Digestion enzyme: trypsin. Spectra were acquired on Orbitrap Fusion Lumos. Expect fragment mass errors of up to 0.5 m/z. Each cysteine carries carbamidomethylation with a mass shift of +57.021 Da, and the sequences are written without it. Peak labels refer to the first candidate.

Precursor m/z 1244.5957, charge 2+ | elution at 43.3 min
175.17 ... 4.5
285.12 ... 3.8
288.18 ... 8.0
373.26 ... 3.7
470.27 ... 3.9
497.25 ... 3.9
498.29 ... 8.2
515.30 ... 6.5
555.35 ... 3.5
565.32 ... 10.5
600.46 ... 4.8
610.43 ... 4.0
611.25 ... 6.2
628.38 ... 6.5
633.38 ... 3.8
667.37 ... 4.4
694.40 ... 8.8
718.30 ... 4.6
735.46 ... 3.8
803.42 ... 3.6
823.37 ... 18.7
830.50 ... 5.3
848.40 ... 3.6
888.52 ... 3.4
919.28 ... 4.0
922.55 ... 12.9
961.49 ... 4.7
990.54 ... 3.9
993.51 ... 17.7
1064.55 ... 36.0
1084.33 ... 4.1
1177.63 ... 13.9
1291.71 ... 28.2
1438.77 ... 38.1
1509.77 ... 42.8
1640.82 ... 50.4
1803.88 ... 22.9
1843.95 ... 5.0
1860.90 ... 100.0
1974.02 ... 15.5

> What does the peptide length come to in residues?
22 residues long.

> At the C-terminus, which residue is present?
R, arginine.

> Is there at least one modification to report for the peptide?
No, there is none to report.

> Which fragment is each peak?
y_1+ 175.17 | y_4+ 565.32 | y_5+ 694.40 | y_6+ 823.37 | y_7+ 922.55 | y_8+ 993.51 | y_9+ 1064.55 | y_10+ 1177.63 | y_11+ 1291.71 | y_12+ 1438.77 | y_13+ 1509.77 | y_14+ 1640.82 | y_15+ 1803.88 | y_16+ 1860.90 | y_17+ 1974.02 | b_3+ 288.18 | b_5+ 515.30 | b_6+ 628.38 | b_8+ 848.40 | y_16-NH3+ 1843.95 | b_5-H2O+ 497.25 | b_5-NH3+ 498.29 | b_6-H2O+ 610.43 | b_6-NH3+ 611.25 | b_7-H2O+ 667.37 | b_8-H2O+ 830.50 | b_9-H2O+ 961.49 | a_4+ 373.26 | a_6+ 600.46

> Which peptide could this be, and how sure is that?
TEGINIGYMAFNIAAVEEFQDR
Probability: 0.99
Competing matches: nothing close

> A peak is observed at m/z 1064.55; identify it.
m/z 1064.55: y_9+, the last 9 residues (AAVEEFQDR), charge 1+.

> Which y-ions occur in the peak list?
y1, y4, y5, y6, y7, y8, y9, y10, y11, y12, y13, y14, y15, y16 and y17.

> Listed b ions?
b3, b5, b6 and b8.